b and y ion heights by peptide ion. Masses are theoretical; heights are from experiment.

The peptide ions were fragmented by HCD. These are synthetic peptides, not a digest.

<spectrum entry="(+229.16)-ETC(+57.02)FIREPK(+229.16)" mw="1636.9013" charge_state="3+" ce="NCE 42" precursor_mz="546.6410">
<masses>237.168 359.213 376.276 379.740 436.282 460.260 473.328 509.816 518.776 583.297 589.831 602.371 620.291 631.824 640.355 758.472 767.360 880.444</masses>
<heights>13.00 24.00 52.00 5.00 4.00 17.00 100.00 4.00 25.00 10.00 4.00 14.00 52.98 2.00 20.00 2.00 33.01 9.00</heights>
<annotation>"y2(2+)" "b1" "y1" "y4(2+)" "y5(2+)" "b2" "y2" "y6(2+)" "b6(2+)" "b7(2+)" "y7(2+)" "y3" "b3" "b8(2+)" "y8(2+)" "y4" "b4" "b5"</annotation>
</spectrum>

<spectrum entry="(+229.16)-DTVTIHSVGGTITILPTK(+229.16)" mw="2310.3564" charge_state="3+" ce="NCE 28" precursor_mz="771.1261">
<masses>287.692 344.234 345.197 376.276 448.756 477.323 492.272 541.806 570.317 574.376 598.827 646.361 649.351 687.460 705.893 756.417 759.445 776.967 800.544 812.959 869.501 896.504 901.592 983.536 1014.676 1115.724 1172.745 1229.767 1328.835 1415.867</masses>
<heights>4.00 2.00 2.00 6.00 11.00 4.00 17.00 8.00 10.00 100.00 9.00 3.00 18.01 38.99 16.00 32.01 11.00 3.00 12.00 20.00 33.01 6.00 27.00 2.00 5.00 2.00 4.00 7.00 2.00 2.00</heights>
<annotation>"y3(2+)" "y4(2+)" "b1" "y1" "b6(2+)" "y2" "b7(2+)" "b8(2+)" "b9(2+)" "y3" "b10(2+)" "b4" "b11(2+)" "y4" "b12(2+)" "b13(2+)" "b5" "y13(2+)" "y5" "b14(2+)" "b15(2+)" "b6" "y6" "b7" "y7" "y8" "y9" "y10" "y11" "y12"</annotation>
</spectrum>

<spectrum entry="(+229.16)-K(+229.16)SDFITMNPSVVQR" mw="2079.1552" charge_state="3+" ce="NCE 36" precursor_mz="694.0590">
<masses>175.119 294.218 303.178 337.734 343.203 395.247 402.246 468.781 501.314 525.323 575.847 587.428 588.346 641.367 685.399 698.389 789.487 790.431 799.442 930.483 936.555 953.529 1031.530 1049.640 1144.614 1150.687 1291.683</masses>
<heights>14.00 3.00 3.00 2.00 6.00 100.00 4.00 28.00 4.00 23.00 30.00 1.00 6.00 12.00 30.00 22.00 4.00 3.00 11.00 7.00 3.00 2.00 10.00 2.00 2.00 1.00 4.00</heights>
<annotation>"y1" "b1(2+)" "y2" "b2(2+)" "y6(2+)" "b3(2+)" "y3" "b4(2+)" "y4" "b5(2+)" "b6(2+)" "b1" "y5" "b7(2+)" "y6" "b8(2+)" "b3" "b10(2+)" "y7" "y8" "b4" "b13(2+)" "y9" "b5" "y10" "b6" "y11"</annotation>
</spectrum>

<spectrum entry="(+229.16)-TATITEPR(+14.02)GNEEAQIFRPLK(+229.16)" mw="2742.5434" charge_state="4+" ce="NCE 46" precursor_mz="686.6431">
<masses>293.710 331.218 376.276 402.255 445.295 489.360 501.837 503.303 565.866 586.413 601.385 616.387 633.365 642.859 665.906 707.380 717.434 730.427 771.902 787.449 807.420 815.959 846.477 871.450 889.582 949.544 1002.666 1201.762</masses>
<heights>6.00 37.01 73.00 50.00 4.00 28.00 5.00 98.00 4.00 100.00 18.01 50.98 18.99 5.00 12.00 20.00 36.01 7.00 28.00 6.00 15.00 23.00 34.01 32.01 4.00 4.00 4.00 3.00</heights>
<annotation>"y3(2+)" "b1" "y1" "b2" "y5(2+)" "y2" "y6(2+)" "b3" "y7(2+)" "y3" "y8(2+)" "b4" "y14(3+)" "b10(2+)" "y9(2+)" "b11(2+)" "b5" "y10(2+)" "b12(2+)" "y11(2+)" "b13(2+)" "y12(2+)" "b6" "b14(2+)" "y5" "y14(2+)" "y6" "y8"</annotation>
</spectrum>

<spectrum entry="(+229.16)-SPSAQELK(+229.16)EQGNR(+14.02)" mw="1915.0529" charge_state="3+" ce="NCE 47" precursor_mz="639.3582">
<masses>189.135 303.178 317.202 360.199 488.258 501.287 544.325 572.324 617.300 650.387 672.875 700.383 708.394 714.909 751.910 800.436 829.425 942.509 974.558 1087.642 1216.685</masses>
<heights>81.01 6.00 100.00 14.00 35.01 39.99 27.00 36.01 17.00 8.00 6.00 26.00 5.00 7.00 4.00 22.00 35.01 12.00 6.00 5.00 5.00</heights>
<annotation>"y1" "y2" "b1" "y3" "y4" "b3" "y7(2+)" "b4" "y5" "b8(2+)" "y9(2+)" "b5" "y10(2+)" "b9(2+)" "y11(2+)" "y12(2+)" "b6" "b7" "y6" "y7" "y8"</annotation>
</spectrum>

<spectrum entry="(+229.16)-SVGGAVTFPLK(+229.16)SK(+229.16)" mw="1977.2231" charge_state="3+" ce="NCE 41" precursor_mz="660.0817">
<masses>317.202 376.276 410.786 416.271 463.308 467.328 473.292 515.855 530.314 589.389 601.351 639.913 689.447 700.419 753.476 758.469 781.987 801.467 820.566 831.521 933.650 948.535 1030.703 1177.771 1278.819 1377.887</masses>
<heights>62.99 41.99 10.00 29.00 56.01 3.00 18.99 81.98 35.01 22.00 100.00 16.00 5.00 56.98 6.00 12.00 10.00 45.00 21.00 5.00 10.00 21.00 60.99 13.00 13.00 3.00</heights>
<annotation>"b1" "y1" "y3(2+)" "b2" "y2" "y4(2+)" "b3" "y5(2+)" "b4" "y6(2+)" "b5" "y7(2+)" "y8(2+)" "b6" "y10(2+)" "b11(2+)" "y11(2+)" "b7" "y3" "y12(2+)" "y4" "b8" "y5" "y6" "y7" "y8"</annotation>
</spectrum>

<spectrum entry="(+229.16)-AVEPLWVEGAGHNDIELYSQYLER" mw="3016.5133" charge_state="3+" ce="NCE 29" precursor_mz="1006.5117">
<masses>175.119 301.207 304.162 400.276 417.246 529.318 580.309 626.371 708.367 738.396 739.455 795.400 840.405 852.931 868.916 904.434 909.473 925.534 932.945 958.463 973.994 1030.536 1047.000 1071.547 1112.068 1140.040 1153.646 1200.589 1210.667 1219.613 1245.108 1281.704 1301.145 1313.674 1338.725 1422.208 1428.701 1542.743 1679.802 1736.824 1864.882 1993.925</masses>
<heights>29.00 18.99 7.00 18.99 9.00 66.02 8.00 10.00 12.00 32.01 100.00 71.00 39.99 75.00 24.00 6.00 36.01 66.99 37.01 45.00 52.00 33.01 9.00 46.00 20.00 10.00 47.00 77.00 23.00 10.00 18.01 37.99 8.00 52.00 47.00 9.00 52.00 75.00 13.00 23.00 12.00 8.00</heights>
<annotation>"y1" "b1" "y2" "b2" "y3" "b3" "y4" "b4" "y5" "b12(2+)" "b5" "y6" "y13(2+)" "b14(2+)" "y14(2+)" "y15(2+)" "b15(2+)" "b6" "y16(2+)" "y7" "b16(2+)" "b17(2+)" "y18(2+)" "y8" "b18(2+)" "y19(2+)" "b8" "y9" "b9" "b20(2+)" "y21(2+)" "b10" "b21(2+)" "y10" "b11" "b23(2+)" "y11" "y12" "y13" "y14" "y16" "y17"</annotation>
</spectrum>

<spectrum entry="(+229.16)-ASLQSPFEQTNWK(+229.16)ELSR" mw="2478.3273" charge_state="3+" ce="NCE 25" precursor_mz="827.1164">
<masses>175.119 262.151 301.207 375.235 388.239 501.323 581.333 629.382 631.856 695.886 716.414 882.468 925.984 988.536 1046.555 1053.057 1089.578 1090.071 1153.115</masses>
<heights>100.00 20.75 81.15 84.91 49.05 28.30 33.96 92.43 18.87 98.10 100.00 69.82 47.17 28.30 33.96 45.29 49.05 94.34 43.41</heights>
<annotation>"y1" "y2" "b1" "y3" "b2" "b3" "y7(2+)" "b4" "y8(2+)" "y9(2+)" "b5" "y12(2+)" "y13(2+)" "b13(2+)" "y15(2+)" "b14(2+)" "b8" "y16(2+)" "b16(2+)"</annotation>
</spectrum>

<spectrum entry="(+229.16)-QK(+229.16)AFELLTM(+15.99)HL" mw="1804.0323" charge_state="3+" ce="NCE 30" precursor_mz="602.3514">
<masses>120.081 132.102 269.161 358.229 393.766 416.196 467.300 517.244 531.821 588.363 630.328 644.905 695.429 724.413 768.947 837.476 872.455 1062.635 1175.719 1288.803</masses>
<heights>6.00 2.00 77.98 4.00 5.00 9.00 9.00 5.00 49.00 75.00 1.00 81.01 100.00 4.00 64.99 3.00 2.00 4.00 4.00 2.00</heights>
<annotation>"imm F" "y1" "y2" "b1" "b3(2+)" "y3" "b4(2+)" "y4" "b5(2+)" "b6(2+)" "y5" "b7(2+)" "b8(2+)" "y10(2+)" "b9(2+)" "b10(2+)" "y7" "b5" "b6" "b7"</annotation>
</spectrum>

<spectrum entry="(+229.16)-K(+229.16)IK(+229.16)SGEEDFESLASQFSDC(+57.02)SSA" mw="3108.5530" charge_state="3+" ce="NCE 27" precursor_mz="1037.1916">
<masses>177.087 264.119 424.150 539.177 626.209 665.937 730.458 773.277 787.971 861.506 901.336 926.027 969.543 988.368 1026.085 1059.405 1061.604 1105.120 1169.149 1242.683 1286.199 1343.713 1423.728</masses>
<heights>4.00 5.00 12.00 7.00 14.00 9.00 7.00 18.01 41.99 11.00 6.00 47.00 37.99 9.00 56.01 4.00 100.00 34.01 54.98 38.99 17.00 23.00 5.00</heights>
<annotation>"y2" "y3" "y4" "y5" "y6" "b6(2+)" "b7(2+)" "y7" "b8(2+)" "b9(2+)" "y8" "b10(2+)" "b11(2+)" "y9" "b12(2+)" "y10" "b13(2+)" "b14(2+)" "b15(2+)" "b16(2+)" "b17(2+)" "b18(2+)" "b19(2+)"</annotation>
</spectrum>

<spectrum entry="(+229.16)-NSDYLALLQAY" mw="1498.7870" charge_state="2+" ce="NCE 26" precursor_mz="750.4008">
<masses>182.081 253.118 381.177 494.261 546.272 607.345 709.335 822.419 893.457 1006.541 1119.625 1247.683</masses>
<heights>8.00 4.00 9.00 4.00 5.00 1.00 11.00 22.00 100.00 89.01 35.01 5.00</heights>
<annotation>"y1" "y2" "y3" "y4" "b3" "y5" "b4" "b5" "b6" "b7" "b8" "b9"</annotation>
</spectrum>

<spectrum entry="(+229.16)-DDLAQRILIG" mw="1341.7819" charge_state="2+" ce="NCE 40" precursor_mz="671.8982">
<masses>189.123 345.197 460.224 464.756 521.298 571.393 573.308 577.840 634.382 644.345 699.451 770.488 772.404 883.572 998.599</masses>
<heights>15.28 37.50 100.00 69.43 23.61 8.33 56.93 27.78 6.95 68.07 5.55 9.72 20.84 45.83 25.00</heights>
<annotation>"y2" "b1" "b2" "b6(2+)" "b7(2+)" "y5" "b3" "b8(2+)" "b9(2+)" "b4" "y6" "y7" "b5" "y8" "y9"</annotation>
</spectrum>

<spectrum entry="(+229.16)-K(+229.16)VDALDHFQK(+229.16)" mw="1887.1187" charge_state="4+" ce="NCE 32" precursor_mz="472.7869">
<masses>326.205 376.276 394.734 401.265 413.248 436.784 462.271 493.326 504.334 504.957 544.309 550.839 619.369 651.403 692.903 1100.672</masses>
<heights>4.08 16.32 5.10 10.21 14.28 4.08 2.04 4.08 27.54 3.06 2.04 100.00 18.37 14.28 1.02 3.06</heights>
<annotation>"y3(2+)" "y1" "y4(2+)" "b3(2+)" "b7(3+)" "b4(2+)" "b8(3+)" "b5(2+)" "y2" "b9(3+)" "y7(2+)" "b6(2+)" "b7(2+)" "y3" "b8(2+)" "b6"</annotation>
</spectrum>